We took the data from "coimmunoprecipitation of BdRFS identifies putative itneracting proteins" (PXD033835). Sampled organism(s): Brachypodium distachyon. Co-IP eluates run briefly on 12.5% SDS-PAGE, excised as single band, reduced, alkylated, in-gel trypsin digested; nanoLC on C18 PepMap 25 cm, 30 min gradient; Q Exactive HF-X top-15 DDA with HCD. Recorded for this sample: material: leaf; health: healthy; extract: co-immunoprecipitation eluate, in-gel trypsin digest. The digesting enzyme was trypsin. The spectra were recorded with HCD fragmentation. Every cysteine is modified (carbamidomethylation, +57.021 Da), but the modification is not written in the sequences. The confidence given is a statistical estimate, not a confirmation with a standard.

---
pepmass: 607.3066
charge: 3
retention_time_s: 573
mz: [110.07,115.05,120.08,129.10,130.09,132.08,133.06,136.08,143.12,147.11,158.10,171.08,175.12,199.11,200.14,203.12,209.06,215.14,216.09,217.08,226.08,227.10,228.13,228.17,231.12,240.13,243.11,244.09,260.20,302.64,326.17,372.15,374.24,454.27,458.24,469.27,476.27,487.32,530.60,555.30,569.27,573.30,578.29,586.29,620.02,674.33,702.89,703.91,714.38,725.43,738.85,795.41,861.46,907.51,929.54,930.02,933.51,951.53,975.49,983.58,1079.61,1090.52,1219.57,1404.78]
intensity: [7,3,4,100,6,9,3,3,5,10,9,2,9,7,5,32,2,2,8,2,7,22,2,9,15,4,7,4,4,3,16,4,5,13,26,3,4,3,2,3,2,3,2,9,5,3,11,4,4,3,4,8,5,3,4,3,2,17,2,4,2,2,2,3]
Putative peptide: MVIEKEN[+0.9840]NFKQPGER, likely; alternatively MVIEKENN[+0.9840]FKQPGER, long shot
These differ only in where the modification sits.
From protein: Catalase (LOC100826491, I1HA44)
Organism: Brachypodium distachyon
Interpreted peaks (top candidate): 120.08: F immonium, 175.12: y1, 203.12: a2, 231.12: b2, 458.24: y4, 530.60: y13^3, 569.27: y5-NH3, 586.29: y5, 674.33: y11^2, 714.38: y6, 738.85: y12^2, 795.41: y13^2, 861.46: y7, 975.49: y8, 1090.52: y9, 1219.57: y10